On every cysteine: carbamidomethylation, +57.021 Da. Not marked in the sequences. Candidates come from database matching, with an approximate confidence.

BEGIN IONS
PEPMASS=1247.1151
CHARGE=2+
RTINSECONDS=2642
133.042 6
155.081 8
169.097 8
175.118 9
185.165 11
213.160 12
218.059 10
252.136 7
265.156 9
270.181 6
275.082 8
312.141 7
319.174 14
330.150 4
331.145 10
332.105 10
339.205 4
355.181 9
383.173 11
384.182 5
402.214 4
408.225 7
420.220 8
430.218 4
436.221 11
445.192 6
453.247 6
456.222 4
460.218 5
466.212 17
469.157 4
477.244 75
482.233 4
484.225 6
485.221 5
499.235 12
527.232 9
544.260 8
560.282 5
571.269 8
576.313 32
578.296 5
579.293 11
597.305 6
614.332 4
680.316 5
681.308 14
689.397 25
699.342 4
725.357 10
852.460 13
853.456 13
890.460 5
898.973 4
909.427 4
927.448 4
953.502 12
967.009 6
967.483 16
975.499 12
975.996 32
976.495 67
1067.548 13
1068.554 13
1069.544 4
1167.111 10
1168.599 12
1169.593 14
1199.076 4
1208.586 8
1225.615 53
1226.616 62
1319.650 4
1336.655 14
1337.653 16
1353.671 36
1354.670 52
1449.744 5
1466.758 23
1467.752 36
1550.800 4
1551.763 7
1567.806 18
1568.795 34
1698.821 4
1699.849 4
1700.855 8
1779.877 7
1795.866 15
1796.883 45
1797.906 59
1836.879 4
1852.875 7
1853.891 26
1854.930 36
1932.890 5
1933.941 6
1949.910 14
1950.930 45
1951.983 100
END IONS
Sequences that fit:
  VLGCNPGPMTLQGTNTYLVGTGSR [99%]
Mods: only the fixed ones
Molecular formula: C105H173N31O35S2
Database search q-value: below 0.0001
From protein: Endoribonuclease LACTB2 (Lactb2, Q99KR3)
Protein positions: 18-41
Order not shown by the fragments: V1-L2, P6-G7, G22-S23
Annotated peaks: Imm-C(cam) = 133.04, y(1) = 175.12, a(2) = 185.17, b(2) = 213.16, internal-PGP = 252.14, b(3) = 270.18, y(3) = 319.17, internal-PMT = 330.15, internal-LGC = 331.15, internal-PGPM = 383.17, y(4)-H2O = 402.21, y(4) = 420.22, b(4) = 430.22, y(5)-NH3 = 460.22, y(5) = 477.24, internal-PGPMT = 484.23, b(5)-NH3 = 527.23, b(5) = 544.26, y(6) = 576.31, internal-PGPMTL = 597.31, b(7)-H2O = 680.32, b(7)-NH3 = 681.31, y(7) = 689.40, y(14)-NH3 2+ = 725.36, y(8) = 852.46, y(8) 13C = 853.46, y(9) = 953.50, y(19) 2+ = 975.50, y(10) = 1067.55, y(10) 13C = 1068.55, y(11) = 1168.60, y(11) 13C = 1169.59, y(12)-NH3 = 1208.59, y(12) = 1225.62, y(12) 13C = 1226.62, y(13)-NH3 = 1336.66, y(13)-NH3 13C = 1337.65, y(13) = 1353.67, y(13) 13C = 1354.67, y(14)-NH3 = 1449.74, y(14) = 1466.76, y(14) 13C = 1467.75, y(15)-NH3 = 1550.80, y(15) = 1567.81, y(16) = 1698.82, y(17) = 1795.87

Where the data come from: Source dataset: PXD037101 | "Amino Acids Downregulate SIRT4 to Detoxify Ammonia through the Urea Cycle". The sample analysed here came from Mus musculus. Conditions of this sample: material: liver; extract: carbamyl-lysine peptide immunoenrichment. Protease for the digest: trypsin. Acquired on Orbitrap Fusion Lumos with HCD.